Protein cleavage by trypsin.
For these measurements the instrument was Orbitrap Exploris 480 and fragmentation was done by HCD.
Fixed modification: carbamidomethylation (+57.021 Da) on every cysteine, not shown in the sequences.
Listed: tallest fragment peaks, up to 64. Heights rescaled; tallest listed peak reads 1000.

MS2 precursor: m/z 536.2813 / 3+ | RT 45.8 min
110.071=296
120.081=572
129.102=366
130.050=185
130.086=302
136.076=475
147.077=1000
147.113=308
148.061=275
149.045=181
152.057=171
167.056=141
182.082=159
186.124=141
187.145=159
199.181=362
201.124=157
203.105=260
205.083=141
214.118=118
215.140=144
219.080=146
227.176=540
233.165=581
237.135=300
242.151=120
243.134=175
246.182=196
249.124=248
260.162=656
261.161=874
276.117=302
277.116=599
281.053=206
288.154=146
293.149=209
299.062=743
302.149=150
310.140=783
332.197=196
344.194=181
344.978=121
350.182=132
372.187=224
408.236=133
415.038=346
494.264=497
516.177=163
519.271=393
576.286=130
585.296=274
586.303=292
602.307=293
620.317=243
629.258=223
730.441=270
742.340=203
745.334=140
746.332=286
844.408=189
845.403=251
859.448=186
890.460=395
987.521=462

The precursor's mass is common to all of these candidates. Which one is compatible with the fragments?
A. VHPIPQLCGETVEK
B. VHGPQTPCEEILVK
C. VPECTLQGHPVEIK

Selected: B, VHGPQTPCEEILVK.

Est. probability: 0.99
Labelled peaks: 494.264: y8^2, 987.521: y8, 890.460: y7, 519.271: b5, 129.102: y1-H2O, 147.113: y1, 130.086: y1-NH3, 237.135: b2, 110.071: imm. H, 602.307: b6-H2O, 730.441: y6, 620.317: b6, 629.258: int PCEEI, 246.182: y2, 516.177: int PCEE, 302.149: b6-NH3^2, 350.182: b7-H2O^2